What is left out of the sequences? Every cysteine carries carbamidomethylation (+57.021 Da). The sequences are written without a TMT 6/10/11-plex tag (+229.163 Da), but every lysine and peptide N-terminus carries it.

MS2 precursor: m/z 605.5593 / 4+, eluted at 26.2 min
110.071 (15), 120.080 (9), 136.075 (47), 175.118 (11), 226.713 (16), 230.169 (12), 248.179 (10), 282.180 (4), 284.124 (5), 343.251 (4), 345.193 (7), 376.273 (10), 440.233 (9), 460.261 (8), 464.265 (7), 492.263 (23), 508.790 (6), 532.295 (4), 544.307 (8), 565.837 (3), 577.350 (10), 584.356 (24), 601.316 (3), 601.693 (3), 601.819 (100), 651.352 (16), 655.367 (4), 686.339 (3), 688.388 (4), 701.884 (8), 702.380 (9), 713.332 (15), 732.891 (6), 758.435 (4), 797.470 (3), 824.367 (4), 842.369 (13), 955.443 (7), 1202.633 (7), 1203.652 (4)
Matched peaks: 175.12 y1 +R, 440.23 y3 +QH, 713.33 y6 +GTD, 842.37 y7 +E, 955.44 y8 +L, 460.26 b6(2+), 508.79 b7(2+) +P, 544.31 b8(2+) +A, 1202.63 b9 +D, 601.82 b9(2+), 651.35 b10(2+) +V, 732.89 b11(2+) +Y, 284.12 int. PAD, 110.07 immonium H, 120.08 immonium F, 136.08 immonium Y, 230.17 intact tag, 1203.65 b9 isotope
Interpretation: REGLSFPADVYLEGTDQHR (99%)
Modified residues: only the fixed ones; Elemental formula: C103[13C]4H164N29[15N]O34; Calculated mass: 2418.2131 Da; Precursor error: -2.1 ppm; Share of listed intensity explained: 64%; Precursor neutral mass: 2418.208 Da

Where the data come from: Species sampled: Arabidopsis thaliana. Experimental condition: material: whole seedlings. Digestion protease: trypsin. Fragmentation: HCD; instrument: Q Exactive.